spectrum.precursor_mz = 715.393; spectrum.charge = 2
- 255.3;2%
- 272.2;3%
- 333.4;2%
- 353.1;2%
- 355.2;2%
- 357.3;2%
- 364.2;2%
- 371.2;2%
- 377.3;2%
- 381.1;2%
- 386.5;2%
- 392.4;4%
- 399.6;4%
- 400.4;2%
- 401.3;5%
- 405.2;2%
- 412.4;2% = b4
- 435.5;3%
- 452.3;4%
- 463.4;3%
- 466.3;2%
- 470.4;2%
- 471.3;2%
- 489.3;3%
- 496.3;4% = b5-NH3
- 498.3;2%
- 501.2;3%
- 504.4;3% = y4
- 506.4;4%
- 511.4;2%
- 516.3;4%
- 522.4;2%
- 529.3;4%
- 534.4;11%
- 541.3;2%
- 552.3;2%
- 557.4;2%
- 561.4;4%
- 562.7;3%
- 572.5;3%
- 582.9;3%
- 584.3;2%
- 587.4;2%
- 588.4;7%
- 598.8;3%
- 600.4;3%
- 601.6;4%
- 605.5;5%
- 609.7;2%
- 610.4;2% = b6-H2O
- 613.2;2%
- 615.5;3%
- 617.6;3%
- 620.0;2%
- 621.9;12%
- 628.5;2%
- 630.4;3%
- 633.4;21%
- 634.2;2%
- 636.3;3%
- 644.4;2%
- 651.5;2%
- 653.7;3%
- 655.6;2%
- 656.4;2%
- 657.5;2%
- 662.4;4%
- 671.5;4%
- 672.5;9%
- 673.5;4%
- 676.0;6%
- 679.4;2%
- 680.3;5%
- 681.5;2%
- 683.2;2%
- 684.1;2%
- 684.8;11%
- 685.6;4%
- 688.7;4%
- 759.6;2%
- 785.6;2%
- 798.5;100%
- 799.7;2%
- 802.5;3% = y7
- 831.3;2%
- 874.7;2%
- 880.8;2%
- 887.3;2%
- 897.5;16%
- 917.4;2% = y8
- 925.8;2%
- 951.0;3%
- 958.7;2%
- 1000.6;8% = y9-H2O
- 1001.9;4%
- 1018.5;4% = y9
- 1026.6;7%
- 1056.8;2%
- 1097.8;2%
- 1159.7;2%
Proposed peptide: AVLQTDGQLK(carb)TGR
Match confidence: moderate, 80%
Runners-up: none
Precursor neutral mass: 1428.771 Da

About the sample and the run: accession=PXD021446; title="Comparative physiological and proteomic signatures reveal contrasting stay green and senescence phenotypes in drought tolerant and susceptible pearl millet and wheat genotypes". The study covers Triticum aestivum and [Pennisetum] glaucum subsp. monodii. Proteins were proteolysed with trypsin. Spectra were acquired by CID fragmentation; the instrument was LTQ Orbitrap Elite. MS2 resolution: low (0.5 m/z tolerance).